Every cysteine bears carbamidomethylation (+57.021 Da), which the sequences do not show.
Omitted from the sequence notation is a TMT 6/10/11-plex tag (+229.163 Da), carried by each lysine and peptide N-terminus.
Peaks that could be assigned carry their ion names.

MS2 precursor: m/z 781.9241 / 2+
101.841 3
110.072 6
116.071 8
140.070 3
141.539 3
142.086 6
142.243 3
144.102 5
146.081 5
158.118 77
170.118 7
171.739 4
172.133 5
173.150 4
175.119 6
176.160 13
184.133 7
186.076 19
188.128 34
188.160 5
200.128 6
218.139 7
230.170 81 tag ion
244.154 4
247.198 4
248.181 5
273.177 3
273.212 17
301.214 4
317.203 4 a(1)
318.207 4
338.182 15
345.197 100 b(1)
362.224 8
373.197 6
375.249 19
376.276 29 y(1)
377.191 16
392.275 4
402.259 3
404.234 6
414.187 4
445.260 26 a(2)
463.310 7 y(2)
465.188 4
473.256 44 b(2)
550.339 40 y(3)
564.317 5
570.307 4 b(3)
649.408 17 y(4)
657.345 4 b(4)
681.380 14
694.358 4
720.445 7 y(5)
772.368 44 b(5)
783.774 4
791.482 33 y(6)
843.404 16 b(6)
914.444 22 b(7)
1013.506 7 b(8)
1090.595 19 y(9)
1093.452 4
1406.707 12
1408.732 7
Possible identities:
#1 DQPSDAAVSSK: confident, 99%
Mods: only the fixed ones; Calculated monoisotopic mass: 1561.8353 Da; Explained intensity: 55%; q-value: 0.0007; Species: Mus musculus; Stretches of unproven order: none

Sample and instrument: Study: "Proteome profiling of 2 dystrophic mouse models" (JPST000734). organism=Mus musculus. Enzyme: trypsin. The instrument was Q Exactive, and the fragmentation method was HCD.